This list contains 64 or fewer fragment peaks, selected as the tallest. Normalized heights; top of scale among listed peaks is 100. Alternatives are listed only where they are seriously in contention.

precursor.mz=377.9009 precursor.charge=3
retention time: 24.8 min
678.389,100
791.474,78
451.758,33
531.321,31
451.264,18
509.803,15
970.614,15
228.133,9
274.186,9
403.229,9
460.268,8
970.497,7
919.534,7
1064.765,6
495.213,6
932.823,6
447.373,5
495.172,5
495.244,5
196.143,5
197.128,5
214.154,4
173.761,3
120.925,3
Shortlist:
#1 IVQIFKEVR (confident)
Calculated monoisotopic mass: 1130.6812 Da
Mass error: -0.3 ppm
Explained intensity: 81%
Source protein: Acetyl-CoA synthetase (SS50377_17557, K7R1J6)
Residues: 480-488
Observed mass: 1130.681 Da
Order not shown by the fragments: V8-R9
Peak assignments: 228.13 (internal-VQ); 274.19 (y2); 403.23 (y3); 451.26 (y7-H2O^2+); 451.76 (y7-NH3^2+); 460.27 (y7^2+); 509.80 (y8^2+); 531.32 (y4); 678.39 (y5); 791.47 (y6); 919.53 (y7)

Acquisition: The sample under study is from Spironucleus salmonicida. Recorded for this sample: extract: native anti-HA co-immunoprecipitation eluate. Digestion of the proteins employed trypsin. Mass spectrometer used: Orbitrap Fusion Lumos.